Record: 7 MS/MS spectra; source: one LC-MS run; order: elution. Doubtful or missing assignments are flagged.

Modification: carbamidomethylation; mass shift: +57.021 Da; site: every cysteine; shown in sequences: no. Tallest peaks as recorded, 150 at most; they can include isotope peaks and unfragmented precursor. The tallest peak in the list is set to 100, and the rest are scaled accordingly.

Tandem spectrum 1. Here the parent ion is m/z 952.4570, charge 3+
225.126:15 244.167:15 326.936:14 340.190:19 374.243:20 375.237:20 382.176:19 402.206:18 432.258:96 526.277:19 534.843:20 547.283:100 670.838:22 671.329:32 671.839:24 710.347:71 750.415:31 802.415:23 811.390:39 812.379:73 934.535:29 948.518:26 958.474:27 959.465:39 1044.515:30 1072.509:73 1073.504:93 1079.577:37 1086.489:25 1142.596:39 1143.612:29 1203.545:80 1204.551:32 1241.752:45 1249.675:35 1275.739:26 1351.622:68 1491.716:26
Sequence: VAIAHHLDDAVESFFMNFTYN[Deamidated]GSLR
Assignment confidence: probable, 90%
Order not shown by the fragments: V1-V11, E12-F15, S23-R25
Peak labels: 375.237 = y3 +SLR, 432.258 = y4 +G, 547.283 = y5 +N[Deamidated], 710.347 = y6 +Y, 811.390 = y7 +T, 958.474 = y8 +F, 1072.509 = y9 +N, 1203.545 = y10 +M, 1142.596 = b11, 1073.504 = b19(2+), 670.838 = b13-H2O(2+), 382.176 = internal-SFF, 1204.551 = y10 13C

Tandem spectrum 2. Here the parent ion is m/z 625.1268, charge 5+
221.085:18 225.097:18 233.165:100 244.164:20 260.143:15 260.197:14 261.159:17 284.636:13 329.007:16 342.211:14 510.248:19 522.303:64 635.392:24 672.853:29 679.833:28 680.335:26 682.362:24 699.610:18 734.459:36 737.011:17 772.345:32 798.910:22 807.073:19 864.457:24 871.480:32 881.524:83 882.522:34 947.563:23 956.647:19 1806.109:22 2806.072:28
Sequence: MKEDLKPMAWGAISSLEGASHFVIYLAR selected as M+1
Assignment confidence: outside chance, 30%
Close rivals: MKEDLKPMAWGALSSLEGASHFVIYLAR selected as M+1 [outside chance, 30%]
The I/L forms fit the peaks equally well.
Peak labels for the leading candidate: 522.303 = y4, 635.392 = y5 +I, 734.459 = y6 +V, 881.524 = y7 +F, 260.143 = b2 +MK, 679.833 = b12(2+), 342.211 = y3-NH3, 672.853 = y12-H2O(2+), 680.335 = b12(2+) 13C, 882.522 = y7 13C

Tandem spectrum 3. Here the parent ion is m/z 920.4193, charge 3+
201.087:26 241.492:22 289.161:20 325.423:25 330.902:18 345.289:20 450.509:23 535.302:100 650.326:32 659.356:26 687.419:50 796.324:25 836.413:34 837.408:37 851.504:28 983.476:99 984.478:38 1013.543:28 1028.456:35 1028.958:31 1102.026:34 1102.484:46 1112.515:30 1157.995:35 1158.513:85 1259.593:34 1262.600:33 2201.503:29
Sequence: EAVQQFGIDEHNMFEFWDFVGGR selected as M+1
Assignment confidence: probable, 85%
Protein match: Glucose-6-phosphate isomerase (pgi, O25781)
Residues: 244-266
Order not shown by the fragments: E1-A2, V3-F6, G7-M13, F19-V20, G21-R23
Peak labels: 289.161 = y3 +GGR, 535.302 = y5 +FV, 650.326 = y6 +D, 836.413 = y7 +W, 983.476 = y8 +F, 1112.515 = y9 +E, 1259.593 = y10 +F, 1028.456 = y17(2+), 201.087 = b2 +EA, 984.478 = y8 13C, 1028.958 = y17(2+) 13C

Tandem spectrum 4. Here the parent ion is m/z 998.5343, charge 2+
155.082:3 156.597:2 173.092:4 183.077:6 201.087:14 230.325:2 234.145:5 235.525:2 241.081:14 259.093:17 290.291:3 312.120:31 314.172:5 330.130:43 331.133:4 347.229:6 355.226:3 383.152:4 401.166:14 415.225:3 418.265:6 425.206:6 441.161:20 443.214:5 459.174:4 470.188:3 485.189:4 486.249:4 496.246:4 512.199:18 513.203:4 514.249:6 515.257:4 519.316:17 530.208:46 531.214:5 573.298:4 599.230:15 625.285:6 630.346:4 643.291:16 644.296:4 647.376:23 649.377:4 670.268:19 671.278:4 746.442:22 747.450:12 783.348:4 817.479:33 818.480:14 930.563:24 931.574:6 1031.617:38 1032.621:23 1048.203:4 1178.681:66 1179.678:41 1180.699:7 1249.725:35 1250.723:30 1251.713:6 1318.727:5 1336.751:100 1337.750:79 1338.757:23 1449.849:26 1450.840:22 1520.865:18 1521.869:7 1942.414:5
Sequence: EAEEAISAFTLAIETALSK selected as M+2
Assignment confidence: probable, 90%
Protein match: DNA-binding protein HU (B0X41_02580, A0AB36KCY4)
Residues: 21-39
Order not shown by the fragments: E1-A2, S7-E14, S18-K19
Peak labels: 234.145 = y2 +SK, 347.229 = y3 +L, 418.265 = y4 +A, 519.316 = y5 +T, 201.087 = b2 +EA, 330.130 = b3 +E, 459.174 = b4 +E, 530.208 = b5 +A, 643.291 = b6 +I, 630.346 = y6-H2O, 183.077 = b2-H2O, 312.120 = b3-H2O, 441.161 = b4-H2O, 512.199 = b5-H2O, 625.285 = b6-H2O, 783.348 = b8-H2O, 173.092 = a2, 314.172 = internal-EAI, 401.166 = internal-AEEA, 443.214 = internal-EEAI, 331.133 = b3 13C, 513.203 = b5-H2O 13C, 531.214 = b5 13C, 644.296 = b6 13C

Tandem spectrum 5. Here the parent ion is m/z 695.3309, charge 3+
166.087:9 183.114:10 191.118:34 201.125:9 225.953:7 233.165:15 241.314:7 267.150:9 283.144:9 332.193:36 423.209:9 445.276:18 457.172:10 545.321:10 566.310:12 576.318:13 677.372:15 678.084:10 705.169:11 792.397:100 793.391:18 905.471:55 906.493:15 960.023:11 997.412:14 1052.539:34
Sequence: AFTSENM[Oxidation]AYFIDTMLGQK selected as M+1
Assignment confidence: probable, 85%
Order not shown by the fragments: A1-Y9, G16-K18
Peak labels: 332.193 = y3 +GQK, 445.276 = y4 +L, 576.318 = y5 +M, 677.372 = y6 +T, 792.397 = y7 +D, 905.471 = y8 +I, 1052.539 = y9 +F, 191.118 = a2

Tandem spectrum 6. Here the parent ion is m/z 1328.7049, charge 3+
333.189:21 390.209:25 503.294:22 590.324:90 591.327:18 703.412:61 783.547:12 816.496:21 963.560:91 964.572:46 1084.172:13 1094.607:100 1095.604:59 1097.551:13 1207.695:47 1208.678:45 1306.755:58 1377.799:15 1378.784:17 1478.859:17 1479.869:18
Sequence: VFTIANFFSSNHDFITGFFVVLTAVLMFLISLGASR selected as M+2
Assignment confidence: uncertain, 60%
Close rivals: VFTIAN[Deamidated]FFSSNHDFITGFFVVLTAVLMFLISLGASR selected as M+1 [outside chance, 15%]; VFTIANFFSSN[Deamidated]HDFITGFFVVLTAVLMFLISLGASR selected as M+1 [outside chance, 15%]
The extra dalton could be deamidation or an isotope peak.
Protein match: ATP synthase subunit a (atpB, P56085)
Residues: 5-40
Peak labels for the leading candidate: 333.189 = y3 +ASR, 390.209 = y4 +G, 503.294 = y5 +L, 590.324 = y6 +S, 703.412 = y7 +I, 816.496 = y8 +L, 963.560 = y9 +F, 1094.607 = y10 +M, 1207.695 = y11 +L, 1306.755 = y12 +V, 1377.799 = y13 +A, 1478.859 = y14 +T, 591.327 = y6 13C, 964.572 = y9 13C, 1095.604 = y10 13C, 1479.869 = y14 13C

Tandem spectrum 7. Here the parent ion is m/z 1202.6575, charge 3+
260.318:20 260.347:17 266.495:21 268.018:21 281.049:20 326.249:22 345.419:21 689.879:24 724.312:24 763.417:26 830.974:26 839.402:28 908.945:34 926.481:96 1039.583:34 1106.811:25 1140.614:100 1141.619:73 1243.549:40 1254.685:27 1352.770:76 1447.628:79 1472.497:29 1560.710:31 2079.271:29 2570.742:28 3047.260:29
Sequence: unidentified

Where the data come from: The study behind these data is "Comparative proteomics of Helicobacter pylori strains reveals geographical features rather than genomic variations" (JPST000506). Sample conditions: organism: Helicobacter pylori. Proteolysis: trypsin.